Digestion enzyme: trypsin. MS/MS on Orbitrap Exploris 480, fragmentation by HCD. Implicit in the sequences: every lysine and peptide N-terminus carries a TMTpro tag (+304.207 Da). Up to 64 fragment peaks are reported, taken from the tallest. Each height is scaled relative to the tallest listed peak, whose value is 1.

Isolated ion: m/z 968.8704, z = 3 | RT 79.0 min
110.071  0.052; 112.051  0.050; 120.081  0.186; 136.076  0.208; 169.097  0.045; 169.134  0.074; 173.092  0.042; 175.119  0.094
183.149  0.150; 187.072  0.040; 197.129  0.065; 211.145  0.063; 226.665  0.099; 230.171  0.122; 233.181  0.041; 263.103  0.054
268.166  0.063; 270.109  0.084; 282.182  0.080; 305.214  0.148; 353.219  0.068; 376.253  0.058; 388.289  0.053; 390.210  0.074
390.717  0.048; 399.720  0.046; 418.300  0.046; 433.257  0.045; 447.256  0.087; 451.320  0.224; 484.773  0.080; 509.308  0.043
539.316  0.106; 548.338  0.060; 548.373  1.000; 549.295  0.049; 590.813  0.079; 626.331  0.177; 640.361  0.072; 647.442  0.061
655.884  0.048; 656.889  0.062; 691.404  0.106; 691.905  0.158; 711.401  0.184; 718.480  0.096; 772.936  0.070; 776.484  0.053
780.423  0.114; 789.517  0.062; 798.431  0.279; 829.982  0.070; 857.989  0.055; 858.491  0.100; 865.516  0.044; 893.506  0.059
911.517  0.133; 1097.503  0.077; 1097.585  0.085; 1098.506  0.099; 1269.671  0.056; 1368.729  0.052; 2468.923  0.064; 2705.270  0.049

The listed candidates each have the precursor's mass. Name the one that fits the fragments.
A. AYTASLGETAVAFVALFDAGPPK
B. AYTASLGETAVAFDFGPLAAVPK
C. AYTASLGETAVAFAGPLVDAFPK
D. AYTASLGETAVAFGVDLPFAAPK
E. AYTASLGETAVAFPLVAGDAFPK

B

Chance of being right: 0.99
Annotated peaks: 451.320: y1, 548.373: y2, 647.442: y3, 718.480: y4, 789.517: y5, 376.253: b1, 539.316: b2, 640.361: b3, 711.401: b4, 798.431: b5, 911.517: b6, 1097.585: b8, 1269.671: b10, 1368.729: b11, 780.423: b5-H2O, 893.506: b6-H2O, 169.134: int(VP-CO), 173.092: int(TA), 183.149: int(PL-CO), 187.072: int(GE), 197.129: int(VP), 211.145: int(PL), 263.103: int(FD), 268.166: int(GPL), 282.182: int(PLA), 353.219: int(PLAA), 120.081: immonium F, 136.076: immonium Y, 305.214: intact tag